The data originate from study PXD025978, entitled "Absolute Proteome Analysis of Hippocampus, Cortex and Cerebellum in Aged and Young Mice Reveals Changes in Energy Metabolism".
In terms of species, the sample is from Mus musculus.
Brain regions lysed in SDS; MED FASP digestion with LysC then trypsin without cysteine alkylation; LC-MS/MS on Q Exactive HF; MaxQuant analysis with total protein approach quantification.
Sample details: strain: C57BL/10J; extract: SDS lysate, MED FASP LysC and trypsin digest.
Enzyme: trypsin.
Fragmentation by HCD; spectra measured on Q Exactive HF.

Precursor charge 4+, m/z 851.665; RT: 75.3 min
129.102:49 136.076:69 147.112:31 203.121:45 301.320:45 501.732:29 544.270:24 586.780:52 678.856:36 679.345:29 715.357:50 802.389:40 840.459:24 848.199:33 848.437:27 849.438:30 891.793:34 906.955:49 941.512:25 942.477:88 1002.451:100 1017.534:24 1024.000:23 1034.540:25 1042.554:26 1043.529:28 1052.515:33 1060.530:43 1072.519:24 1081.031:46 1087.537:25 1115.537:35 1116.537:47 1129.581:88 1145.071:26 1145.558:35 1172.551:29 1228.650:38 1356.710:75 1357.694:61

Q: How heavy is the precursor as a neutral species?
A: 3402.631 Da, obtained as 4 × (m/z − 1.00728).

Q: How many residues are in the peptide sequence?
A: 35 residues in total.

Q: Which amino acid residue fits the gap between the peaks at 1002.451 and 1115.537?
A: Gap 113.086: leucine or isoleucine (L/I), residue mass 113.084.

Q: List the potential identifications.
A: MVGRVGDSPCIGAGGYADNNLGAVSTTGHGESILK (99%)

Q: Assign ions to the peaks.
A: 147.112 = y1+; 840.459 = y8+; 941.512 = y9+; 1042.554 = y10+; 1129.581 = y11+; 1228.650 = y12+; 1356.710 = y14+; 678.856 = y14++; 849.438 = y17++; 906.955 = y18++; 942.477 = y19++; 1024.000 = y20++; 1052.515 = y21++; 1081.031 = y22++; 1116.537 = y23++; 1145.071 = y24++; 715.357 = b7+; 802.389 = b8+; 1002.451 = b10+; 501.732 = b10++; 1115.537 = b11+; 1172.551 = b12+; 586.780 = b12++; 129.102 = y1-H2O+; 1043.529 = y21-H2O++; 1072.519 = y22-NH3++; 203.121 = a2+; 1087.537 = a11+; 136.076 = imm. Y

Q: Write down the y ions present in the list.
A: y1, y8, y9, y10, y11, y12, y14, y17, y18, y19, y20, y21, y22, y23 and y24.

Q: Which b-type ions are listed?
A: b7, b8, b10, b11 and b12.

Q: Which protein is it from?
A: Isoaspartyl peptidase/L-asparaginase (Asrgl1, Q8C0M9), residues 210 to 244.

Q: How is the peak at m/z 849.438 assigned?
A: It is y17++ at m/z 849.438: the last 17 residues (NNLGAVSTTGHGESILK), charge 2+.